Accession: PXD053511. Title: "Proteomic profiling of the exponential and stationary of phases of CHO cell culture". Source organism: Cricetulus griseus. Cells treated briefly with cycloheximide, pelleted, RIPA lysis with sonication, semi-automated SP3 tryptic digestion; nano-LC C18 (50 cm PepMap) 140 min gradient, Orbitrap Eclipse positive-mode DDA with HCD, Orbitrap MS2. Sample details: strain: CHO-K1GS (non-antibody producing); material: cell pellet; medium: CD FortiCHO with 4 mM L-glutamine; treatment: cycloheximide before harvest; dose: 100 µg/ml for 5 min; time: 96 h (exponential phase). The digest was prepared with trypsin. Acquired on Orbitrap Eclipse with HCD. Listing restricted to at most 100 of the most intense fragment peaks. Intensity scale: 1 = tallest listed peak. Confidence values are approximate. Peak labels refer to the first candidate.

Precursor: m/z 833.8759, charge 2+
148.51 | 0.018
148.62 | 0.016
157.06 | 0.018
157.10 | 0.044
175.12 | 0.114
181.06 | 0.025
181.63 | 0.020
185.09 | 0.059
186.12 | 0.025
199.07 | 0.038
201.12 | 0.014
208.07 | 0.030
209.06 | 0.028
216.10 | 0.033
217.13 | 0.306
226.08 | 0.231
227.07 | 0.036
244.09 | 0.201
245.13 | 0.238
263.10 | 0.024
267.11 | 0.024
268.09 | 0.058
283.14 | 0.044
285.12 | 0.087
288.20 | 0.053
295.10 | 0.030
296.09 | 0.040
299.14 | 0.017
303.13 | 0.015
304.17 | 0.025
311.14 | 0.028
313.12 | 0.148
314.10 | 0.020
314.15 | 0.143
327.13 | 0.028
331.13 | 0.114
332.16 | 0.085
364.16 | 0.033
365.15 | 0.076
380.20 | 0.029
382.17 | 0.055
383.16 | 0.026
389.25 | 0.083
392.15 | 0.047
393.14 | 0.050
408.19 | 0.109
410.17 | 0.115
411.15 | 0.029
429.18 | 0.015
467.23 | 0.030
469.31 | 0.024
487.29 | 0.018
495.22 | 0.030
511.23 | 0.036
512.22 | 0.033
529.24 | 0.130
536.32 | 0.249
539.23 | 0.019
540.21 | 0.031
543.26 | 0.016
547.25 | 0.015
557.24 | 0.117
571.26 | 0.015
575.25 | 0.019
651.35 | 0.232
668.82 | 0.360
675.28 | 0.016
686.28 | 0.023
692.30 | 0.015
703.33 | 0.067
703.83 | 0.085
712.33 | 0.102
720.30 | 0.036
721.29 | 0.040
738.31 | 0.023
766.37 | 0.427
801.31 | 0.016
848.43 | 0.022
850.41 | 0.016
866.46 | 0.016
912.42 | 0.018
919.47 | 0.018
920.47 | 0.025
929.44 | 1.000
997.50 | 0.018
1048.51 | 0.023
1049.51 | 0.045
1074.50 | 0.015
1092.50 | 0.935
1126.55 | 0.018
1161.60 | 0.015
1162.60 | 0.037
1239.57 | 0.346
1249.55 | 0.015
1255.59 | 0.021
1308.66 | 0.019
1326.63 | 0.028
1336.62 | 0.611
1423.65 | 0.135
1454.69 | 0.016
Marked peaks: 157.10 = int SP-CO, 175.12 = y1+, 185.09 = int SP, 216.10 = a2+, 217.13 = int PF-CO, 226.08 = b2-H2O+, 227.07 = b2-NH3+, 244.09 = b2+, 245.13 = int PF, 283.14 = int FY-CO, 288.20 = y2+, 303.13 = a3+, 311.14 = int FY, 313.12 = b3-H2O+, 314.10 = b3-NH3+, 314.15 = int SPF-H2O, 331.13 = b3+, 332.16 = int SPF, 389.25 = y3+, 408.19 = int PFY, 410.17 = b4-H2O+, 411.15 = b4-NH3+, 495.22 = int SPFY, 536.32 = y4+, 547.25 = a5+, 557.24 = b5-H2O+, 571.26 = int PFYY, 575.25 = b5+, 651.35 = y5+, 668.82 = y10++, 686.28 = int PFYYD, 703.33 = y11-H2O++, 703.83 = y11-H2O++ isotope, 712.33 = y11++, 720.30 = b6-H2O+, 721.29 = b6-NH3+, 738.31 = b6+, 766.37 = y6+, 801.31 = int PFYYDD, 912.42 = y7-NH3+, 929.44 = y7+, 1074.50 = y8-H2O+, 1092.50 = y8+, 1239.57 = y9+, 1336.62 = y10+, 1423.65 = y11+
Proposed sequence: ENSPFYYDDFTLR (prob. 99%)
PTMs: none; Calculated monoisotopic mass: 1665.7311 Da; Mass error: +3.7 ppm; Bond coverage: 11 of 12; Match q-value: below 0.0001; Protein: FXYD domain-containing ion transport regulator (LOC103162417, A0A9J7GIW8); Protein positions: 137-149; Species: Cricetulus griseus
Likely also present: FDEILEASDGIMVAR, charge 2, m/z 833.41; its peaks: 263.10 = b2+, 848.43 = y8+, 919.47 = y9+, 1048.51 = y10+, 1161.60 = y11+